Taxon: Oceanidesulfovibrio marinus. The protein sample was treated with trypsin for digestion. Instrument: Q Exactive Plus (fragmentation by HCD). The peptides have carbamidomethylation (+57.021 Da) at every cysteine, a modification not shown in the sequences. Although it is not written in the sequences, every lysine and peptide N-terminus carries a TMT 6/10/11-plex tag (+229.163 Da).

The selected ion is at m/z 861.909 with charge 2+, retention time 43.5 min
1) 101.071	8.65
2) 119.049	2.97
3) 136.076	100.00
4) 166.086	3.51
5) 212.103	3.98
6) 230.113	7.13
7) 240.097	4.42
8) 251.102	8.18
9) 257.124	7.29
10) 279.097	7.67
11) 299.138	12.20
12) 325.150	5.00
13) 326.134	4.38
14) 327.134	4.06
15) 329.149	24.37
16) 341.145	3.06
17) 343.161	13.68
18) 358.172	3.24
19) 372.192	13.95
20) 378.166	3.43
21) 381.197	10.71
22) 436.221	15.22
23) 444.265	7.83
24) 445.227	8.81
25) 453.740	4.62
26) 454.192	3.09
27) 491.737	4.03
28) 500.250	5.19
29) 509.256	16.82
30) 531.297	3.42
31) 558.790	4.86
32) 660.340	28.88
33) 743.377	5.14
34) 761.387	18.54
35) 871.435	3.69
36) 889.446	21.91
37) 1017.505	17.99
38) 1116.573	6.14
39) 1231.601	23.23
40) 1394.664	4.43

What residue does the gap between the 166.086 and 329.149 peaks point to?
The peaks are 163.063 apart, matching tyrosine (Y) with residue mass 163.063.

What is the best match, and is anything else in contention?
{"VDSETQQVDYYF": "high"}

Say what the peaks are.
101.071 → immonium Q
136.076 → immonium Y
166.086 → y1
212.103 → internal-TQ-H2O
230.113 → internal-TQ
251.102 → internal-DY-CO
257.124 → internal-QQ
279.097 → internal-DY
299.138 → internal-YY-CO
327.134 → internal-YY
329.149 → y2
343.161 → internal-QVD
358.172 → internal-TQQ
378.166 → internal-VDY
444.265 → b2
531.297 → b3
660.340 → b4
743.377 → b5-H2O
761.387 → b5
871.435 → b6-H2O
889.446 → b6
1017.505 → b7
1116.573 → b8
1231.601 → b9
1394.664 → b10